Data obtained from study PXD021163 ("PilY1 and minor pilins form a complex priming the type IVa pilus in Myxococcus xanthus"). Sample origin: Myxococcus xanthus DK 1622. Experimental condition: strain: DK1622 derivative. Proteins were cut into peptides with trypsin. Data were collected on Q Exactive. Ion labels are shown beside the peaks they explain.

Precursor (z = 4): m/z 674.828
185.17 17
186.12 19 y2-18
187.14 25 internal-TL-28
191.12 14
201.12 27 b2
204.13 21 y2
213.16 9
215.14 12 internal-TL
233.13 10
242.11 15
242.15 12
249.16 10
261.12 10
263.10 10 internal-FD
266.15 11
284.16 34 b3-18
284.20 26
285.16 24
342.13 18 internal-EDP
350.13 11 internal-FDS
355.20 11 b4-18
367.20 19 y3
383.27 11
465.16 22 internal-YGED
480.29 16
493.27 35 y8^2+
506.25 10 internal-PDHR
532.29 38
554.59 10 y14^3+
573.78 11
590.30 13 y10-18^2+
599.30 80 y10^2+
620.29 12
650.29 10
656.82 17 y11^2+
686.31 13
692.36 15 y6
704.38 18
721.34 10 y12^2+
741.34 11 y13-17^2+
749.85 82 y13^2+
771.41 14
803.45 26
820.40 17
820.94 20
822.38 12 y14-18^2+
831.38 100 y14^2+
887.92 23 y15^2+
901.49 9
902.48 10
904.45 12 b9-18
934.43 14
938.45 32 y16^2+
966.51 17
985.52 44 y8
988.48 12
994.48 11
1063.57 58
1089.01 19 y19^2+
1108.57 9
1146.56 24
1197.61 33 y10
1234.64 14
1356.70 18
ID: LSTAFDSVTLYGEDPDHRPDIYGK, probability 99%
PTMs: none
Formula: C120H178N30O41
Calculated mass: 2695.2766 Da
Matched intensity: 58%
From protein: Fused isobutyryl-CoA mutase (icmF, Q1DA41)
Location: 641-664
Organism: Myxococcus xanthus